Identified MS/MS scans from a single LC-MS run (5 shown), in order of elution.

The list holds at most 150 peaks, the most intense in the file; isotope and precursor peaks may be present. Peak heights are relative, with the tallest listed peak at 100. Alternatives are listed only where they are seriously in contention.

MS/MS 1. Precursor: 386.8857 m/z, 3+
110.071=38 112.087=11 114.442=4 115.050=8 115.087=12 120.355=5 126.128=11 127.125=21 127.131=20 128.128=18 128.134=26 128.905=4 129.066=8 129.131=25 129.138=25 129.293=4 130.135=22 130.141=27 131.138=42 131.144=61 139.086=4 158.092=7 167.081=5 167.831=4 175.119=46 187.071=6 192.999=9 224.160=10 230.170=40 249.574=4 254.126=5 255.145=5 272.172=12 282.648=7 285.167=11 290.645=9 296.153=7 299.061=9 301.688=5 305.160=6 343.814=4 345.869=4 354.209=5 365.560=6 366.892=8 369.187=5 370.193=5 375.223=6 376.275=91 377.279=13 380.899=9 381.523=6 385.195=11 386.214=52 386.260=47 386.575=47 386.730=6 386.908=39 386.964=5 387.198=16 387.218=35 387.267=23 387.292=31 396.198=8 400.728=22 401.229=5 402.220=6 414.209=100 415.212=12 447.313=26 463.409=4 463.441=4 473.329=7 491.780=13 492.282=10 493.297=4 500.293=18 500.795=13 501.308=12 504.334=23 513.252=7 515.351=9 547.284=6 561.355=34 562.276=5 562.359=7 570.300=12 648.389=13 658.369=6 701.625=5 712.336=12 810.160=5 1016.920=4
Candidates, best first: {"RGAEPSGGAK[+229.1629]": "firm"}
Modified residues: a TMT 6/10/11-plex tag on K10 | Order not shown by the fragments: R1-A3
Interpreted peaks:
| m/z | ion |
|---|---|
| 376.275 | y1 |
| 447.313 | y2 |
| 224.160 | y2^2+ |
| 504.334 | y3 |
| 561.355 | y4 |
| 648.389 | y5 |
| 285.167 | b3 |
| 414.209 | b4 |
| 712.336 | b8 |
| 396.198 | b4-H2O |
| 290.645 | b6-H2O^2+ |
| 386.214 | a4 |
| 115.050 | int GG |
| 129.066 | int GA |
| 112.087 | imm(R-NH3) |
| 230.170 | whole tag |
| 126.128 | reporter ion |
| 127.125 | reporter ion |
| 127.131 | reporter ion |
| 128.128 | reporter ion |
| 128.134 | reporter ion |
| 129.131 | reporter ion |
| 129.138 | reporter ion |
| 130.135 | reporter ion |
| 130.141 | reporter ion |
| 131.138 | reporter ion |
| 131.144 | reporter ion |
| 377.279 | y1 13C |
| 415.212 | b4 13C |
| 562.359 | y4 13C |

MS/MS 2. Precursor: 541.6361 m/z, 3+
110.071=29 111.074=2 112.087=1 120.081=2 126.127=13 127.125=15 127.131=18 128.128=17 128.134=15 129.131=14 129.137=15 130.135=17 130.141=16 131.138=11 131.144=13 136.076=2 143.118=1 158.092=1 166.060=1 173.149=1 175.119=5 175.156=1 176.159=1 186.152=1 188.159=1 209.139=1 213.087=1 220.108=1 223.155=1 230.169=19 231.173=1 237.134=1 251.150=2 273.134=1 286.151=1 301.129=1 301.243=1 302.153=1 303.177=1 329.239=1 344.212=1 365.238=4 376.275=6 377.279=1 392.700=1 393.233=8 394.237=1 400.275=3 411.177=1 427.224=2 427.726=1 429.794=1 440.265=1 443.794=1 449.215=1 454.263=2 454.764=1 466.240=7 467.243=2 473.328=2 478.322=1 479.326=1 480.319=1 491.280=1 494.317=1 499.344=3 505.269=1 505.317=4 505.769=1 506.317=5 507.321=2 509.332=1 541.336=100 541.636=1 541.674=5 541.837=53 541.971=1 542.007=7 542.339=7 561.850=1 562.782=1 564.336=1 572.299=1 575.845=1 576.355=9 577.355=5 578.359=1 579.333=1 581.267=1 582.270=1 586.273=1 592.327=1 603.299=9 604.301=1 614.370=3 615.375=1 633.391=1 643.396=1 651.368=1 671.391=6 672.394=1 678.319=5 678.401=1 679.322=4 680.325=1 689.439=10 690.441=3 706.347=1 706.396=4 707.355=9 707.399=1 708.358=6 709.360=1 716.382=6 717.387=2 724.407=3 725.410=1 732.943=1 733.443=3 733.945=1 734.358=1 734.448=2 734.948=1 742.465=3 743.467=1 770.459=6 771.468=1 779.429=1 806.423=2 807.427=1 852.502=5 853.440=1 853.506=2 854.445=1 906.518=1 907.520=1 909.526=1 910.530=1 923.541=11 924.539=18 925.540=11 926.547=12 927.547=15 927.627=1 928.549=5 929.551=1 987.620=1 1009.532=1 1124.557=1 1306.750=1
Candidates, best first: {"[+229.1629]-VAVN[+0.9840]GVHLHYQR": "firm"}
Modified residues: a TMT 6/10/11-plex tag on the N-terminus and deamidation on N4 | Order not shown by the fragments: none
Interpreted peaks:
| m/z | ion |
|---|---|
| 175.119 | y1 |
| 303.177 | y2 |
| 466.240 | y3 |
| 603.299 | y4 |
| 302.153 | y4^2+ |
| 716.382 | y5 |
| 853.440 | y6 |
| 427.224 | y6^2+ |
| 1009.532 | y8 |
| 505.269 | y8^2+ |
| 1124.557 | y9 |
| 562.782 | y9^2+ |
| 329.239 | b1 |
| 400.275 | b2 |
| 499.344 | b3 |
| 614.370 | b4 |
| 671.391 | b5 |
| 770.459 | b6 |
| 907.520 | b7 |
| 454.263 | b7^2+ |
| 579.333 | b9^2+ |
| 158.092 | y1-NH3 |
| 286.151 | y2-NH3 |
| 449.215 | y3-NH3 |
| 586.273 | y4-NH3 |
| 301.243 | a1 |
| 643.396 | a5 |
| 742.465 | a6 |
| 541.636 | precursor^3+ |
| 110.071 | imm(H) |
| 112.087 | imm(R-NH3) |
| 136.076 | imm(Y) |
| 230.169 | whole tag |
| 126.127 | reporter ion |
| 127.125 | reporter ion |
| 127.131 | reporter ion |
| 128.128 | reporter ion |
| 128.134 | reporter ion |
| 129.131 | reporter ion |
| 129.137 | reporter ion |
| 130.135 | reporter ion |
| 130.141 | reporter ion |
| 131.138 | reporter ion |
| 131.144 | reporter ion |
| 111.074 | imm(H) 13C |
| 231.173 | whole tag 13C |
| 427.726 | y6^2+ 13C |
| 454.764 | b7^2+ 13C |
| 467.243 | y3 13C |
| 541.971 | precursor^3+ 13C |
| 604.301 | y4 13C |
| 615.375 | b4 13C |
| 672.394 | b5 13C |
| 717.387 | y5 13C |
| 743.467 | a6 13C |
| 771.468 | b6 13C |
| 854.445 | y6 13C |

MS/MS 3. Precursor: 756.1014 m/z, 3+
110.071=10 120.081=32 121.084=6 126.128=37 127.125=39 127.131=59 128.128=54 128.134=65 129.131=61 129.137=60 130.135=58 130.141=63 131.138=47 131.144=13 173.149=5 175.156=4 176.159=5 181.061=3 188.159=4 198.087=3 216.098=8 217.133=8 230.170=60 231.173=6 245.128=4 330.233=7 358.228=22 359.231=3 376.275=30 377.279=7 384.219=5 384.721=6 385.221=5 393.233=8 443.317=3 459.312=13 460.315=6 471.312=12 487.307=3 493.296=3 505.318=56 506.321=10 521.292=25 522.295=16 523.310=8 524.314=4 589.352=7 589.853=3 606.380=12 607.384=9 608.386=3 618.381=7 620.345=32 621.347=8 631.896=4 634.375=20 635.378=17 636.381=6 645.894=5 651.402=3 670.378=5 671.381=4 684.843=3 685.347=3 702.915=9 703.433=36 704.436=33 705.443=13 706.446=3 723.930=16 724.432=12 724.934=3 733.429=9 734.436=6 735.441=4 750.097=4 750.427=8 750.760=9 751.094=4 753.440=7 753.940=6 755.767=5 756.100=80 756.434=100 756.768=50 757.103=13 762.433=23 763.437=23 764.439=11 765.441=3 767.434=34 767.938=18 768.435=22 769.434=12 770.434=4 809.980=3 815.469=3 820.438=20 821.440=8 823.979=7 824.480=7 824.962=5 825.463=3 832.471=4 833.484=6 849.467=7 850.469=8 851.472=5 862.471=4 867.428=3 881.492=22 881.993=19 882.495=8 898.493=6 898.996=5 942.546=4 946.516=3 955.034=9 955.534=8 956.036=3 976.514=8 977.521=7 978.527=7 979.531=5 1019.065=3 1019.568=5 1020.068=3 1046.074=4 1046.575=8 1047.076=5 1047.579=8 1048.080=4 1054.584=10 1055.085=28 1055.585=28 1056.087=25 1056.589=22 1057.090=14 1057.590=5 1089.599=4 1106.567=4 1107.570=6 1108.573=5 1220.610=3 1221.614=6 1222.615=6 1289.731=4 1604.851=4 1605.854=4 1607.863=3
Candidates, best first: {"[+229.1629]-QLFSDK[+229.1629]LNEIN[+0.9840]EK[+229.1629]": "firm"}
Modified residues: a TMT 6/10/11-plex tag on the N-terminus, a TMT 6/10/11-plex tag on K6, deamidation on N11 and a TMT 6/10/11-plex tag on K13 | Order not shown by the fragments: S4-D5
Interpreted peaks:
| m/z | ion |
|---|---|
| 376.275 | y1 |
| 505.318 | y2 |
| 620.345 | y3 |
| 733.429 | y4 |
| 862.471 | y5 |
| 976.514 | y6 |
| 1089.599 | y7 |
| 723.930 | y8^2+ |
| 824.962 | y10^2+ |
| 898.493 | y11^2+ |
| 955.034 | y12^2+ |
| 358.228 | b1 |
| 471.312 | b2 |
| 618.381 | b3 |
| 820.438 | b5 |
| 589.352 | b6^2+ |
| 645.894 | b7^2+ |
| 702.915 | b8^2+ |
| 767.434 | b9^2+ |
| 823.979 | b10^2+ |
| 881.492 | b11^2+ |
| 487.307 | y2-H2O |
| 946.516 | y12-NH3^2+ |
| 815.469 | b10-NH3^2+ |
| 330.233 | a1 |
| 443.317 | a2 |
| 750.097 | precursor-H2O^3+ |
| 750.427 | precursor-NH3^3+ |
| 756.100 | precursor^3+ |
| 120.081 | imm(F) |
| 230.170 | whole tag |
| 126.128 | reporter ion |
| 127.125 | reporter ion |
| 127.131 | reporter ion |
| 128.128 | reporter ion |
| 128.134 | reporter ion |
| 129.131 | reporter ion |
| 129.137 | reporter ion |
| 130.135 | reporter ion |
| 130.141 | reporter ion |
| 131.138 | reporter ion |
| 131.144 | reporter ion |
| 121.084 | imm(F) 13C |
| 231.173 | whole tag 13C |
| 359.231 | b1 13C |
| 377.279 | y1 13C |
| 506.321 | y2 13C |
| 589.853 | b6^2+ 13C |
| 621.347 | y3 13C |
| 724.432 | y8^2+ 13C |
| 724.934 | y8^2+ 13C2 |
| 734.436 | y4 13C |
| 735.441 | y4 13C2 |
| 750.760 | precursor-NH3^3+ 13C |
| 751.094 | precursor-NH3^3+ 13C2 |
| 756.434 | precursor^3+ 13C |
| 756.768 | precursor^3+ 13C2 |
| 757.103 | precursor^3+ 13C3 |
| 767.938 | b9^2+ 13C |
| 768.435 | b9^2+ 13C2 |
| 821.440 | b5 13C |
| 824.480 | b10^2+ 13C |
| 825.463 | y10^2+ 13C |
| 881.993 | b11^2+ 13C |
| 882.495 | b11^2+ 13C2 |
| 898.996 | y11^2+ 13C |
| 955.534 | y12^2+ 13C |
| 956.036 | y12^2+ 13C2 |
| 977.521 | y6 13C |
| 978.527 | y6 13C2 |
| 979.531 | y6 13C3 |

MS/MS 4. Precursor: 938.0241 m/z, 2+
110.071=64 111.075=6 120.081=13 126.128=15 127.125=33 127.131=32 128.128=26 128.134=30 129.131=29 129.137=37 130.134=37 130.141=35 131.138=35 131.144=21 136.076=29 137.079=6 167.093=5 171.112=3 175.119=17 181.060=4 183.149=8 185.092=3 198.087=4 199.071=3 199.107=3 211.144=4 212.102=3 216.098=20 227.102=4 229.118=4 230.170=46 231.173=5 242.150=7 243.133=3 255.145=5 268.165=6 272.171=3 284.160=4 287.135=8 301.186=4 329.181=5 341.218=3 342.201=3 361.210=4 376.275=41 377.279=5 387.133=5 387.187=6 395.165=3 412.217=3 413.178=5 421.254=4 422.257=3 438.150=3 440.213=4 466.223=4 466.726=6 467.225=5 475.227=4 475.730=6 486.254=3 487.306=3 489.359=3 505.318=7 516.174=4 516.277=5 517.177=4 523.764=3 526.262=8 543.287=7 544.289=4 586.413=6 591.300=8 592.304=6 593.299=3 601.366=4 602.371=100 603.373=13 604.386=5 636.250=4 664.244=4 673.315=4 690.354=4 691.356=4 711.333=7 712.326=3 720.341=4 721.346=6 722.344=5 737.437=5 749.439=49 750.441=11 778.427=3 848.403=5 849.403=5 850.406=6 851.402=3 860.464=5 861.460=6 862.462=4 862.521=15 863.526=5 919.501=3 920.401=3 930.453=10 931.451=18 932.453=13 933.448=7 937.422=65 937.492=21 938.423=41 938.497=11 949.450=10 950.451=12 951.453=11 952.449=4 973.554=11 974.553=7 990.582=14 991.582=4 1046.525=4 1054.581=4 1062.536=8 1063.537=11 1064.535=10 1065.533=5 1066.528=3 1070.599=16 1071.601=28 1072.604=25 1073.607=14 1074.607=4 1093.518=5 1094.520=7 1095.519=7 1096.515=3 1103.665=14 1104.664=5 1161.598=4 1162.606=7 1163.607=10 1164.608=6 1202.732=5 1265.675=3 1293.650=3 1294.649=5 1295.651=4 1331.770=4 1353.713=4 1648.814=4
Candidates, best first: {"SQASGIEVIQLFPEK[+229.1629]": "firm"}
Modified residues: a TMT 6/10/11-plex tag on K15 | Order not shown by the fragments: S1-Q2, S4-I6
Interpreted peaks:
| m/z | ion |
|---|---|
| 376.275 | y1 |
| 505.318 | y2 |
| 602.371 | y3 |
| 749.439 | y4 |
| 862.521 | y5 |
| 990.582 | y6 |
| 1103.665 | y7 |
| 1202.732 | y8 |
| 1331.770 | y9 |
| 216.098 | b2 |
| 287.135 | b3 |
| 673.315 | b7 |
| 487.306 | y2-H2O |
| 973.554 | y6-NH3 |
| 198.087 | b2-H2O |
| 199.071 | b2-NH3 |
| 413.178 | b5-H2O |
| 526.262 | b6-H2O |
| 1353.713 | b13-NH3 |
| 329.181 | int ASGI |
| 341.218 | int VIQ |
| 342.201 | int IEV |
| 387.187 | int SGIE |
| 120.081 | imm(F) |
| 230.170 | whole tag |
| 126.128 | reporter ion |
| 127.125 | reporter ion |
| 127.131 | reporter ion |
| 128.128 | reporter ion |
| 128.134 | reporter ion |
| 129.131 | reporter ion |
| 129.137 | reporter ion |
| 130.134 | reporter ion |
| 130.141 | reporter ion |
| 131.138 | reporter ion |
| 131.144 | reporter ion |
| 231.173 | whole tag 13C |
| 377.279 | y1 13C |
| 603.373 | y3 13C |
| 750.441 | y4 13C |
| 863.526 | y5 13C |
| 974.553 | y6-NH3 13C |
| 991.582 | y6 13C |
| 1104.664 | y7 13C |

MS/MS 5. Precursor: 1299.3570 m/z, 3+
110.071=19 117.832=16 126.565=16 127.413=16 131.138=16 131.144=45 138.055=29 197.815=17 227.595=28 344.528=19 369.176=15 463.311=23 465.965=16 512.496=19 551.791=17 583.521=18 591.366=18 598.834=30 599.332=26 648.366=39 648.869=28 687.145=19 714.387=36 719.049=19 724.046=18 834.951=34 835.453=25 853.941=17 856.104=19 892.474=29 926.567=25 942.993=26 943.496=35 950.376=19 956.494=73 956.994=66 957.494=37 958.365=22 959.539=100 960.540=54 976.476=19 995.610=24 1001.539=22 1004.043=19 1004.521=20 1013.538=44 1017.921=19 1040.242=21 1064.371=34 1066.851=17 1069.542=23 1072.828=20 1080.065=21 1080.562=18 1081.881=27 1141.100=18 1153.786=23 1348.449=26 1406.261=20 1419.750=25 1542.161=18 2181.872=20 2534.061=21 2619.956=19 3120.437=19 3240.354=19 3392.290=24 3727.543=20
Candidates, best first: {"[+229.1629]-SAIRDNNPVVMLENELMYGVAFELPAEAQSK[+229.1629] picked at isotope +2": "good"}
Modified residues: a TMT 6/10/11-plex tag on the N-terminus and a TMT 6/10/11-plex tag on K31 | Order not shown by the fragments: S1-V9, M11-E13, N14-E15, L16-L24, P25-A28, S30-K31
Interpreted peaks:
| m/z | ion |
|---|---|
| 463.311 | y2 |
| 591.366 | y3 |
| 959.539 | y7 |
| 598.834 | b9^2+ |
| 648.366 | b10^2+ |
| 834.951 | b13^2+ |
| 956.494 | b15^2+ |
| 1004.043 | b16-H2O^2+ |
| 1004.521 | b16-NH3^2+ |
| 1069.542 | b17-H2O^2+ |
| 369.176 | int PAEA |
| 131.138 | reporter ion |
| 131.144 | reporter ion |
| 599.332 | b9^2+ 13C |
| 648.869 | b10^2+ 13C |
| 835.453 | b13^2+ 13C |
| 956.994 | b15^2+ 13C |
| 957.494 | b15^2+ 13C2 |
| 960.540 | y7 13C |

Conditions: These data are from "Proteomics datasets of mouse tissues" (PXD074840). The sample material stems from Mus musculus. Recorded for this sample: strain: C57BL/6N; sex: male and female mixed in TMT set. The proteins were cleaved with trypsin. The peptide ions were fragmented by HCD; the mass spectrometer was Orbitrap Exploris 240.